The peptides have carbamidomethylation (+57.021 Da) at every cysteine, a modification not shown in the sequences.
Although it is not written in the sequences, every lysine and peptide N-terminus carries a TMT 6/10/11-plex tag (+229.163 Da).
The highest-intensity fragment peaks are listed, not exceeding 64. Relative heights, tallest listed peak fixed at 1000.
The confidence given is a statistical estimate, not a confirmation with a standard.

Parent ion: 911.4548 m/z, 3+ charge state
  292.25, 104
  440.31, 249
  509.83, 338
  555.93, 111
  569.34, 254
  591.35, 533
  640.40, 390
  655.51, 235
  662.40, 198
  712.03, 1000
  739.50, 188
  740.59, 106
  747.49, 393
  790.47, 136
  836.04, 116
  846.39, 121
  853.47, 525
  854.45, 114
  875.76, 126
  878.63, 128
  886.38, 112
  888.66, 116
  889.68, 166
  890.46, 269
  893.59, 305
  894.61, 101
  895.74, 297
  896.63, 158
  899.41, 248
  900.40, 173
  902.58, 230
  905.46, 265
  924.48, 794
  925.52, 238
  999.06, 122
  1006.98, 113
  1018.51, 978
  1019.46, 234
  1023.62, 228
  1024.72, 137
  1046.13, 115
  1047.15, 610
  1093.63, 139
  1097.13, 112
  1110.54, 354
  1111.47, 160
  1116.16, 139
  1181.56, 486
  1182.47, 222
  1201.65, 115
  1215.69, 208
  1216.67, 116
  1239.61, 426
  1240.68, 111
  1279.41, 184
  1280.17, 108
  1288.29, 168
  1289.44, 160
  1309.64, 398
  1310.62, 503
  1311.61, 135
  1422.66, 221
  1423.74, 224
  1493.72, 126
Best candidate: ATMEQDLYQLAESVANVAEHQR
Est. probability: 0.99
Calculated monoisotopic mass: 2731.3438 Da
Precursor error: -0.5 ppm
Backbone bonds with an ion: 17 of 21
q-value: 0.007
Protein match: Epidermal growth factor receptor kinase substrate 8 (EPS8, Q12929)
Residues: 447-468
Species: Homo sapiens
Residues whose order the peaks leave open: A1-E4, Q21-R22
Assigned peaks:
y3: 440.31
b7^2: 509.83
y10^2: 555.93
y4: 569.34
b8^2: 591.35
y5: 640.40
b4: 662.40
b10^2 or y13^2: 712.03
y6: 739.50
y6 iso1: 740.59
b11^2: 747.49
b5: 790.47
b13-H2O^2: 846.39
y7: 853.47
y7 iso1: 854.45
b6: 905.46
y8: 924.48
y8 iso1: 925.52
b7: 1018.51
b7 iso1: 1019.46
y9: 1023.62
y9 iso1: 1024.72
b17^2: 1047.15
y10: 1110.54
y10 iso1: 1111.47
b8: 1181.56
b8 iso1: 1182.47
b20^2: 1215.69
y11: 1239.61
y11 iso1: 1240.68
b9: 1309.64
y12: 1310.62
y12 iso1: 1311.61
b10: 1422.66
y13: 1423.74
b11: 1493.72

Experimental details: The sample analysed here came from Homo sapiens. For digestion, trypsin was used. MS instrument: Orbitrap Fusion Lumos | fragmentation: CID. The fragment scans are low resolution (about ±0.5 m/z).